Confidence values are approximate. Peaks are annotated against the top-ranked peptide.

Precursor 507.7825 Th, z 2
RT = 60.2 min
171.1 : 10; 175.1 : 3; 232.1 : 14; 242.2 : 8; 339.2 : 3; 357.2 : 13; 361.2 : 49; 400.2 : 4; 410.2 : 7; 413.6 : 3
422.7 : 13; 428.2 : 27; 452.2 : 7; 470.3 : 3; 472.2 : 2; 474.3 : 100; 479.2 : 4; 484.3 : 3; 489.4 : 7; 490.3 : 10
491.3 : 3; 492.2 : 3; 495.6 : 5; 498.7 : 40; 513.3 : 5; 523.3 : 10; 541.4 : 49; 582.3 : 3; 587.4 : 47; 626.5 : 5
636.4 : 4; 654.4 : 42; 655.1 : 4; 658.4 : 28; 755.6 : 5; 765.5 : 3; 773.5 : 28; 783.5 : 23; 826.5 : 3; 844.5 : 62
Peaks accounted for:
* 171.1 = b2
* 175.1 = y1
* 232.1 = y2
* 242.2 = b3
* 339.2 = b4-H2O
* 357.2 = b4
* 361.2 = y3
* 400.2 = a5
* 410.2 = b5-H2O
* 422.7 = y8 2+
* 428.2 = b5
* 474.3 = y4
* 479.2 = y9 2+
* 498.7 = p-H2O 2+
* 523.3 = b6-H2O
* 541.4 = b6
* 587.4 = y5
* 626.5 = a7
* 636.4 = b7-H2O
* 654.4 = b7
* 658.4 = y6
* 765.5 = b8-H2O
* 773.5 = y7
* 783.5 = b8
* 826.5 = y8-H2O
* 844.5 = y8
Top hit: GIADAIIEGR (prob. 0.99)
Mods: none
Chemical formula: C43H75N13O15
Intensity explained: 90%
Cleavages seen: 9 of 9
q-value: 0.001
Observed mass: 1013.550 Da
Order taken from the database: none

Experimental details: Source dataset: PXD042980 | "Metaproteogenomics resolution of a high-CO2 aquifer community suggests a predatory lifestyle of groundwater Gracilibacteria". Metaproteogenomics of a high-CO2 cold-water geyser groundwater community enriched in Gracilibacteria, sampled over a 12-day time series. Groundwater was sequentially filtered onto 0.2-µm and 0.1-µm filters; metaproteomes were measured for a time series of 0.2-µm filters, pooled size fractions and a bulk 0.1-µm filter to infer Gracilibacteria lifestyle from expressed proteins. Experimental condition: organism: groundwater microbial community; material: filtered groundwater biomass; setting: high-CO2 cold-water geyser groundwater; extract: SDS protein extract, in-gel tryptic digest. The peptides come from proteins digested with trypsin. Measured on LTQ Orbitrap Elite (CID). Low-resolution MS/MS; allow 0.5 m/z on fragment masses.